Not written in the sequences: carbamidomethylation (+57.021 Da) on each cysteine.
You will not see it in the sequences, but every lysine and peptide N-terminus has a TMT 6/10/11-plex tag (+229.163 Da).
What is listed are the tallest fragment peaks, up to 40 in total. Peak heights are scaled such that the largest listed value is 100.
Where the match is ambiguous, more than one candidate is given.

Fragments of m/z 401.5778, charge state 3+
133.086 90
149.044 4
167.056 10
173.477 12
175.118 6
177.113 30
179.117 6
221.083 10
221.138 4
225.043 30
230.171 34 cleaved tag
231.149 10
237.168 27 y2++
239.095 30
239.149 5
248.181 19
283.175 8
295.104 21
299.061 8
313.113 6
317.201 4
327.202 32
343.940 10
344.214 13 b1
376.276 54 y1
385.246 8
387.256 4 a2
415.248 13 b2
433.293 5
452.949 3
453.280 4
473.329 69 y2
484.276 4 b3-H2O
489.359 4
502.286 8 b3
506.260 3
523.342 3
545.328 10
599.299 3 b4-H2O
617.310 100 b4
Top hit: NASDLPK (high)
Modified residues: only the fixed ones
Formula: C47[13C]8H93N11[15N]2O16
Mass error: +3.6 ppm
Bonds covered: 6 of 6
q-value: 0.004
Precursor neutral mass: 1201.712 Da
Order taken from the database: none

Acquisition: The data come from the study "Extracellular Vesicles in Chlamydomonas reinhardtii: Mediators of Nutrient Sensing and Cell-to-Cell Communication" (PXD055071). Sample from Chlamydomonas reinhardtii. Experimental condition: material: extracellular vesicles from culture medium. Enzyme: trypsin. Spectra were acquired by HCD fragmentation; the instrument was Orbitrap Fusion.